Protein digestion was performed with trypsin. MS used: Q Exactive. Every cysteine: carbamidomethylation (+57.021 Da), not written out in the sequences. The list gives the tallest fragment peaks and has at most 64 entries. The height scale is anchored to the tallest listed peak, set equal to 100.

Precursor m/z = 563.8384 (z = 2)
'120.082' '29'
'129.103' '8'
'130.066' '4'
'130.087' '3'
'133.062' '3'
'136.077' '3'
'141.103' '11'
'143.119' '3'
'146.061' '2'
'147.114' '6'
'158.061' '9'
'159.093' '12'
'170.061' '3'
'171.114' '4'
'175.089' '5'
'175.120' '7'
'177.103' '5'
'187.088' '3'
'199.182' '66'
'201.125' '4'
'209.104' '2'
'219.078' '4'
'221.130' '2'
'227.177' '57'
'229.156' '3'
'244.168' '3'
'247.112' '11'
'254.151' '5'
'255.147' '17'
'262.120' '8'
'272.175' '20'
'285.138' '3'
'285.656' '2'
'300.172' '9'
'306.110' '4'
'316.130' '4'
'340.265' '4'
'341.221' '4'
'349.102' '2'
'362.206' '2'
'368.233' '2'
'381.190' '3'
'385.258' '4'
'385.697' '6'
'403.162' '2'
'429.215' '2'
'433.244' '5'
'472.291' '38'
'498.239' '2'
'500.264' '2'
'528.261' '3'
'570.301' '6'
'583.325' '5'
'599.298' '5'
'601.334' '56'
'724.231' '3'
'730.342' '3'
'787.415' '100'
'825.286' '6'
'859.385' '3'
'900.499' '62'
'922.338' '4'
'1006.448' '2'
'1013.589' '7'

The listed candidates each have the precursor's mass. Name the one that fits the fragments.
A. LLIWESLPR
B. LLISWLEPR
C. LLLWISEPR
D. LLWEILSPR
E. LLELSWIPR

It is A, LLIWESLPR. b and y ions matched: 10 for A, 7 for B, 8 for C, 6 for D and 6 for E.

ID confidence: 0.99
Marked peaks:
787.42	y6
199.18	a2
900.50	y7
227.18	b2
601.33	y5
472.29	y4
272.18	y2
255.15	y2-NH3
159.09	imm. W
300.17	internal IW
1013.59	y8
175.12	y1
385.70	y6-NH3²⁺
583.33	y5-H2O
316.13	internal WE
385.26	y3
201.13	internal SL
340.27	b3
368.23	y3-NH3
403.16	internal WES
429.22	internal IWE